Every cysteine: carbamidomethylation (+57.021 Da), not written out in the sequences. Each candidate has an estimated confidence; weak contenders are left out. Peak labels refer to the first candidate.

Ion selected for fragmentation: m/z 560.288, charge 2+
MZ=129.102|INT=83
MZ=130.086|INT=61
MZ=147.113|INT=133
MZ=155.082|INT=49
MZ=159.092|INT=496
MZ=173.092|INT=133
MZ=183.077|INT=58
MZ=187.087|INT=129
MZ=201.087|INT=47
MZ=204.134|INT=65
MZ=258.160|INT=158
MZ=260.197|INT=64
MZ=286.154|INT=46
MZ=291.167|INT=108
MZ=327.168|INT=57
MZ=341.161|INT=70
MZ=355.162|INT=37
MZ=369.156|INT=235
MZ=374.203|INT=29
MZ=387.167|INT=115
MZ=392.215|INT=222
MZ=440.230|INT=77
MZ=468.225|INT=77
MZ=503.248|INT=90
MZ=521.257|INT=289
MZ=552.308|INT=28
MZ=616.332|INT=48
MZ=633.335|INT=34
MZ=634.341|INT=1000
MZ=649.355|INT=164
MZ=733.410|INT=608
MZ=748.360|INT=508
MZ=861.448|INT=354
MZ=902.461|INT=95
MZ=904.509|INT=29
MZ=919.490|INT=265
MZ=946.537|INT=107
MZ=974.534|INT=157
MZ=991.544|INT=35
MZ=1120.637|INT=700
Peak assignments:
147.113 → y(1)
204.134 → y(2)
291.167 → y(3)
392.215 → y(4)
521.257 → y(5)
634.341 → y(6)
733.410 → y(7)
919.490 → y(8)
201.087 → b(2)
387.167 → b(3)
129.102 → y(1)-H2O
130.086 → y(1)-NH3
374.203 → y(4)-H2O
503.248 → y(5)-H2O
616.332 → y(6)-H2O
902.461 → y(8)-NH3
183.077 → b(2)-H2O
369.156 → b(3)-H2O
468.225 → b(4)-H2O
173.092 → a(2)
258.160 → int. WV-CO
286.154 → int. WV
159.092 → immonium W
Rank 1: EAWVLETSGK
ID confidence: secure
Mods: none | Molecular formula: C50H78N12O17 | Calculated mass: 1118.5608 Da | Share of listed intensity explained: 63% | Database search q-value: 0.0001 | Order not fixed by the main ion series: E1-A2

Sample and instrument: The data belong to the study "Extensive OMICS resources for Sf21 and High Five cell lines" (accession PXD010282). Species in the dataset: Spodoptera frugiperda and Trichoplusia ni. The peptides come from proteins digested with trypsin. Note that fragments of known charge are reported as if singly charged.